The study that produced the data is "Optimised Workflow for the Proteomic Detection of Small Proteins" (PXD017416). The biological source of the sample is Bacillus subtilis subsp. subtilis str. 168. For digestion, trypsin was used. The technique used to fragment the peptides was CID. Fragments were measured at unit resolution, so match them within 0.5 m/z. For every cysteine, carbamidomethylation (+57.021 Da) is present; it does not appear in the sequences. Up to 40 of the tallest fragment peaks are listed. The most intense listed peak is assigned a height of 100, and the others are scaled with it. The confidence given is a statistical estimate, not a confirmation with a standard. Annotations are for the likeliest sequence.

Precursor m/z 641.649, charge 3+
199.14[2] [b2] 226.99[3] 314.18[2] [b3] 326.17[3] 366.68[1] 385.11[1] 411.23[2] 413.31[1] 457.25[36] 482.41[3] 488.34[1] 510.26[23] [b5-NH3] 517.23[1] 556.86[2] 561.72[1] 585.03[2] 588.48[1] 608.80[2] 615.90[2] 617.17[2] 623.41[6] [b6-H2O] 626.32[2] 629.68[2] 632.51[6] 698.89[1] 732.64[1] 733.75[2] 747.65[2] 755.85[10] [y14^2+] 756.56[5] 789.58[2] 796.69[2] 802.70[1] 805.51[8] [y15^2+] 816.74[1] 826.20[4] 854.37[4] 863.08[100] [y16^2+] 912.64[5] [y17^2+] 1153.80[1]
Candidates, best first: {"VVDVNNGLHGEGPFSPER": "99%"}
Modified residues: none
Molecular formula: C83H127N25O28
Calculated monoisotopic mass: 1921.9282 Da
Intensity explained: 61%
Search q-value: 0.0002
Protein: Probable butyrate kinase (buk, P54532)
Position in protein: 203-220
Species: Bacillus subtilis
Neutral mass: 1921.925 Da
Stretches of unproven order: N5-R18